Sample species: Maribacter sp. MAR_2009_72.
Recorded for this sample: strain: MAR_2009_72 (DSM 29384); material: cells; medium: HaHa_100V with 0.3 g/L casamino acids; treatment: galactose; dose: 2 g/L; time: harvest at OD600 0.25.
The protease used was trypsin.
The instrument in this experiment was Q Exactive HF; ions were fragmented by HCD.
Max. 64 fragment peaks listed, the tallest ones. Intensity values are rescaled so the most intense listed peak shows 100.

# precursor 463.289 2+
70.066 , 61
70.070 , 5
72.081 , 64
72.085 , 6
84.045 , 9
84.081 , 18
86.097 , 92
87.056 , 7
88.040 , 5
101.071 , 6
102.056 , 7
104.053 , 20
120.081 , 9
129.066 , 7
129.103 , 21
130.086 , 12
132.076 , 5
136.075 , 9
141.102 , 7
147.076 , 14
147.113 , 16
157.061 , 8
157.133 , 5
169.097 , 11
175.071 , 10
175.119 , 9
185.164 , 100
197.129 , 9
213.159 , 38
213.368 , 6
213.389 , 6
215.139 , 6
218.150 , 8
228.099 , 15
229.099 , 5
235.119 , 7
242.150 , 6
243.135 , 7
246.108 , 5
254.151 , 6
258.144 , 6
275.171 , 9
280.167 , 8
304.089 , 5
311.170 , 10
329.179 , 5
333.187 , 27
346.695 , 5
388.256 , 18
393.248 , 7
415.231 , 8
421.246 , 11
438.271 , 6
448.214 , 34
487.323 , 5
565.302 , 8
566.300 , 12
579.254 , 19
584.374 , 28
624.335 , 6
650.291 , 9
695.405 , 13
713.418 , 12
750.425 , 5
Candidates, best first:
- VIEPVLQK (confidence 0.99)
Share of listed intensity explained: 61%; Bond coverage: 6 of 7; Observed mass: 924.563 Da
Peak assignments: y1 = 147.113, y2 = 275.171, y3 = 388.256, y4 = 487.323, y5 = 584.374, y6 = 713.418, b2 = 213.159, y1-H2O = 129.103, y1-NH3 = 130.086, y2-NH3 = 258.144, y6-H2O = 695.405, b4-H2O = 421.246, a2 = 185.164, internal PV = 197.129, internal IE-CO = 215.139, internal LQ = 242.150, internal IE = 243.135, internal PVLQ = 438.271, imm(P) = 70.066, imm(V) = 72.081, imm(E-H2O) = 84.045, imm(K-NH3) = 84.081, imm(L/I) = 86.097, imm(Q) = 101.071, imm(E) = 102.056